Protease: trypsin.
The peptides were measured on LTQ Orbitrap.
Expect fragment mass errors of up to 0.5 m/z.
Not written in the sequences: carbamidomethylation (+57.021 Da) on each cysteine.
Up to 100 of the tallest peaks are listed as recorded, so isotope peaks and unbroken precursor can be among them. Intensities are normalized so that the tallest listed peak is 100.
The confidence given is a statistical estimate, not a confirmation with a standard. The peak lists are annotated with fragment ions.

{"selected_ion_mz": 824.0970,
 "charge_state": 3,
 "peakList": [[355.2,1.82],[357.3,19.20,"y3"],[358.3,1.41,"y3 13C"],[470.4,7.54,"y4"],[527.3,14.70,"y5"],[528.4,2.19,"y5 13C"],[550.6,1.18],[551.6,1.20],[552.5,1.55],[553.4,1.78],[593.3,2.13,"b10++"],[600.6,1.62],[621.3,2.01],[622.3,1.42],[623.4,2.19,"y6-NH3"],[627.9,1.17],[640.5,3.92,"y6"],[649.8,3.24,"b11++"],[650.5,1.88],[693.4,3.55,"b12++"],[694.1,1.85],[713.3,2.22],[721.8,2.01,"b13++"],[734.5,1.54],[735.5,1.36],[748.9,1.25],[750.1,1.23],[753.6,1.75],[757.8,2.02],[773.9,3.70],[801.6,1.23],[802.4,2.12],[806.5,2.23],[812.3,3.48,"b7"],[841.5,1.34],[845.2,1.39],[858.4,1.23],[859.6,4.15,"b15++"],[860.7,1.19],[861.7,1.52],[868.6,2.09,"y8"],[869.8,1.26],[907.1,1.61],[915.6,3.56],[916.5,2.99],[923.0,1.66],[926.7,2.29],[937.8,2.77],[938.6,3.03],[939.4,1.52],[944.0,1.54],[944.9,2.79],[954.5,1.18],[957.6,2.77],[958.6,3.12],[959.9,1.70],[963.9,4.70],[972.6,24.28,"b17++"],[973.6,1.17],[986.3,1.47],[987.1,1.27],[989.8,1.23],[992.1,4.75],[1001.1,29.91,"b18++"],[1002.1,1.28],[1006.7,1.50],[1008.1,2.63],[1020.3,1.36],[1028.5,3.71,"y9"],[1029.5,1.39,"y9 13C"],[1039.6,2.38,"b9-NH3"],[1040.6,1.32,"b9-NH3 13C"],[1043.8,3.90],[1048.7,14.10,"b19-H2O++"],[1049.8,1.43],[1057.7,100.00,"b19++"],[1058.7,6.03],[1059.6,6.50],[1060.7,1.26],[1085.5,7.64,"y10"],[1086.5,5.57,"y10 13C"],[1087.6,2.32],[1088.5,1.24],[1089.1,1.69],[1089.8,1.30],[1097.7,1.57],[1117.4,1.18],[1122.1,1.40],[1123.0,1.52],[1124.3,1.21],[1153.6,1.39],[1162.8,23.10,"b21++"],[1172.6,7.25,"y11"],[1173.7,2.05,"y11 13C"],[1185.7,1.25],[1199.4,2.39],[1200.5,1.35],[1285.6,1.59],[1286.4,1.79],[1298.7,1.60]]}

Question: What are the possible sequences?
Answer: VPEKPTCLMELSGCDLIGLPLK
Confidence: 99%
Next best: -

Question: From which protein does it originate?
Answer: leucine--tRNA ligase (Os09g0503400, A0A0P0XP69), residues 350 to 371 (shared; other genes: 1).

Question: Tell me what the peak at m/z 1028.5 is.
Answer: That peak, m/z 1028.5, is y9: the last 9 residues (CDLIGLPLK), charge 1+.

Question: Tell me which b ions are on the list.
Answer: b7, b10, b11, b12, b13, b15, b17, b18, b19 and b21.